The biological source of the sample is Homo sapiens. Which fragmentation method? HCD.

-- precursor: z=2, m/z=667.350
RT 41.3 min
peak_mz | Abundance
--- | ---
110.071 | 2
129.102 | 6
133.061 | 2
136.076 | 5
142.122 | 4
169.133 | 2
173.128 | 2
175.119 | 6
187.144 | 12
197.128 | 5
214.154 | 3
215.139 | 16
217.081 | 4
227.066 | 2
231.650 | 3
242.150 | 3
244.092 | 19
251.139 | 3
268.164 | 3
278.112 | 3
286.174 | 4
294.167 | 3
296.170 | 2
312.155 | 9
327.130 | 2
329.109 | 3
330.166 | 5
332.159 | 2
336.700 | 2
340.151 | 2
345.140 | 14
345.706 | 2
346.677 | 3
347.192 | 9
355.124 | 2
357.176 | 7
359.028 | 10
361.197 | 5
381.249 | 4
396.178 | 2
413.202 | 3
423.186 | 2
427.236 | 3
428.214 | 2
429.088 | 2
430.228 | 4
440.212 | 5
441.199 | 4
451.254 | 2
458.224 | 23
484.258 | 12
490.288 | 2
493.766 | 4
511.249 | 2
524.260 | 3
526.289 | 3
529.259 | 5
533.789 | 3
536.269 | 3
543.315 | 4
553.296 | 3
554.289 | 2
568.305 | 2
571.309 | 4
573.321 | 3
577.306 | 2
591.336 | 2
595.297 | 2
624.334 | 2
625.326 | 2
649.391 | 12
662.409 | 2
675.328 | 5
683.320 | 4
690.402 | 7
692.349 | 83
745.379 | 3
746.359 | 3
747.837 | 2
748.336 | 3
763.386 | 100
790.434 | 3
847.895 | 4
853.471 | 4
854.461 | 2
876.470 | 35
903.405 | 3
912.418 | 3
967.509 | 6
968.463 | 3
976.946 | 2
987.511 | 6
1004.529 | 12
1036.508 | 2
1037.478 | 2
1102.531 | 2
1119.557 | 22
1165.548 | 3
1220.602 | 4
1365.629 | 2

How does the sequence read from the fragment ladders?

The 2+ precursor at m/z 667.350 corresponds to a neutral mass of 1332.685 Da.

Series: y; read from: C-terminus; start: water plus a proton (19.018):
y1 175.119: +156.101 = R
y2 361.197: +186.078 = W
y3 524.260: +163.063 = Y
y4 595.297: +71.037 = A
y5 692.349: +97.052 = P
y6 763.386: +71.037 = A
y7 876.470: +113.084 = L/I
y8 1004.529: +128.059 = Q
y9 1119.557: +115.028 = D
y10 1220.602: +101.045 = T
Remainder from the last y ion to MH+: 113.09 = L/I

b ladder as read from the N-terminus, with a proton (1.007) as the base:
b2 215.139: +214.132 = possibly L/I + T
b3 330.166: +115.027 = D
b4 458.224: +128.058 = Q
b5 571.309: +113.085 = L/I

Matched to LTDQIAPAYWR, 1332.683 Da calc. The steps do not tell L from I, so the letters chosen there are not shown by the ladders.

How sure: 99%
Interpreted peaks: {"Y immonium": 136.076, "y1": 175.119, "a2": 187.144, "b2-H2O": 197.128, "int QI-CO": 214.154, "b2": 215.139, "int TD": 217.081, "int QI": 242.150, "int DQ": 244.092, "b3-H2O": 312.155, "int TDQ-H2O": 327.130, "b3": 330.166, "int PAY": 332.159, "int TDQ": 345.140, "y5 2+": 346.677, "int DQI": 357.176, "y2": 361.197, "int DQIA": 428.214, "y7-NH3 2+": 430.228, "b4-H2O": 440.212, "b4-NH3": 441.199, "b4": 458.224, "y3": 524.260, "a5": 543.315, "b5-H2O": 553.296, "b5": 571.309, "y4": 595.297, "b6-H2O": 624.334, "y5-NH3": 675.328, "y5": 692.349, "y6-NH3": 746.359, "y6": 763.386, "y7": 876.470, "y8-NH3": 987.511, "y8": 1004.529, "y9-NH3": 1102.531, "y9": 1119.557, "y10": 1220.602}